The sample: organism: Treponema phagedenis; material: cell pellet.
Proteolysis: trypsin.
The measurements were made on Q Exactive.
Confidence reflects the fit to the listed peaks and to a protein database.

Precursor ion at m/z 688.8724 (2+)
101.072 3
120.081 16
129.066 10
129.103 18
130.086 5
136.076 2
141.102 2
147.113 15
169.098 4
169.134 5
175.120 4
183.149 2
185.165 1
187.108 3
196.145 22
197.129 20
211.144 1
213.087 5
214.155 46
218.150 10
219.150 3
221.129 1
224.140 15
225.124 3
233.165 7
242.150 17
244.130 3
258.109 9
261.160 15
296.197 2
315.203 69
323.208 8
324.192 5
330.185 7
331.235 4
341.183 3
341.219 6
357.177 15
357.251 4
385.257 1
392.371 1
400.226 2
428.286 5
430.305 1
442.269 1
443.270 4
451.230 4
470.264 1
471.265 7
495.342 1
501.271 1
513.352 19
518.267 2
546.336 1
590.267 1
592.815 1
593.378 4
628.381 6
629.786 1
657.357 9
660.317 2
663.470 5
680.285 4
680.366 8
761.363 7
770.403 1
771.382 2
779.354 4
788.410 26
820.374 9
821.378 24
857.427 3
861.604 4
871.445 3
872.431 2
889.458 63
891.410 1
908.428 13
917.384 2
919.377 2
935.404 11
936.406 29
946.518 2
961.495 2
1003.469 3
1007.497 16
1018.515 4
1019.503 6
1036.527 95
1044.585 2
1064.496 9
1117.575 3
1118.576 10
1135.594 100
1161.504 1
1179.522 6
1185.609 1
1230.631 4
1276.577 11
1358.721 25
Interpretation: QIVFTC[Carbamidomethyl]DRPIK
Certainty: almost certain
Also possible: none found
Error: +1.5 ppm | Share of listed intensity explained: 53% | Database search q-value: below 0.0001 | Protein: Chromosomal replication initiator protein DnaA (dnaA, A0A0B7GSL8) | Protein positions: 251-261 | Measured neutral mass: 1375.730 Da | Order taken from the database: Q1-I2, P9-I10
Matched peaks:
y_1	147.11
y_3	357.25
y_4	513.35
y_5	628.38
y_6	788.41
y_7	889.46
y_8	1036.53
y_9	1135.59
b_2	242.15
b_3	341.22
b_10	1230.63
y_1-H2O	129.10
y_1-NH3	130.09
y_4-H2O	495.34
y_6-H2O	770.40
y_6-NH3	771.38
y_7-H2O	871.45
y_7-NH3	872.43
y_8-H2O	1018.52
y_8-NH3	1019.50
y_9-H2O	1117.58
y_9-NH3	1118.58
b_2-H2O	224.14
b_2-NH3	225.12
b_3-H2O	323.21
b_3-NH3	324.19
b_4-NH3	471.27
b_8-NH3	1003.47
a_1	101.07
a_2	214.16
prec-NH3^2	680.37
internal-PI-CO	183.15
internal-PI	211.14
immonium F	120.08